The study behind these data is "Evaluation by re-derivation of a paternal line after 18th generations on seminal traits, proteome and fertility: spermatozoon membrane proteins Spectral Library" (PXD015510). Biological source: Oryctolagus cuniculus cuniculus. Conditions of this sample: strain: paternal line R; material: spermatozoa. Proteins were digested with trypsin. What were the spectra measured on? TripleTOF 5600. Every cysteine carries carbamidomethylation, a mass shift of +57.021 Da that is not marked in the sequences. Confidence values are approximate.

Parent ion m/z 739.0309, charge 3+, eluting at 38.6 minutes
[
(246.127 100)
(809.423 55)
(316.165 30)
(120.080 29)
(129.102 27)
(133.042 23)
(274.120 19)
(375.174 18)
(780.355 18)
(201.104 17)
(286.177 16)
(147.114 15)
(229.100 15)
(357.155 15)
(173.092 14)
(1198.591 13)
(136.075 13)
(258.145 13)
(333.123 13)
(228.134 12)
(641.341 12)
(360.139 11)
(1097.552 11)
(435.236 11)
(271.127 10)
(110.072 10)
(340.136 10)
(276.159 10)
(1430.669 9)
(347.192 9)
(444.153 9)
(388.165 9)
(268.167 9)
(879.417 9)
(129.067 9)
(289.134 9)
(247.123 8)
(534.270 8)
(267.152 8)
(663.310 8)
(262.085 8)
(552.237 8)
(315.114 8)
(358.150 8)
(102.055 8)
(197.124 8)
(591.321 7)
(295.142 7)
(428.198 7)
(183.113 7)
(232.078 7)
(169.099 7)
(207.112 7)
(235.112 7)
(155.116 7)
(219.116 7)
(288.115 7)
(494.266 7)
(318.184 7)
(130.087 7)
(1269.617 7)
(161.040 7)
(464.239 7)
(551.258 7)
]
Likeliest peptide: CLTAIVQCATCKPAFFAEK, probability 99%
Mass error: +3.3 ppm
Share of listed intensity explained: 69%
Bonds covered: 11 of 18
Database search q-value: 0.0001
Source protein: Annexin (ANXA1, G1TIS5)
Protein's organism: Oryctolagus cuniculus
Assigned peaks: 147.114: y1, 276.159: y2, 347.192: y3, 494.266: y4, 641.341: y5, 809.423: y7, 1097.552: y9, 1198.591: y10, 1269.617: y11, 274.120: b2, 375.174: b3, 129.102: y1-H2O, 130.087: y1-NH3, 258.145: y2-H2O, 357.155: b3-H2O, 428.198: b4-H2O, 133.042: a1, 246.127: a2, 169.099: int. PA, 173.092: int. TA, 219.116: int. AF, 228.134: int. VQ, 232.078: int. CA, 262.085: int. TC, 268.167: int. LTA-H2O, 286.177: int. LTA, 289.134: int. CK, 315.114: int. CAT-H2O, 316.165: int. PAF, 333.123: int. CAT, 360.139: int. QCA, 388.165: int. VQC, 534.270: int. PAFFA, 102.055: E immonium, 120.080: F immonium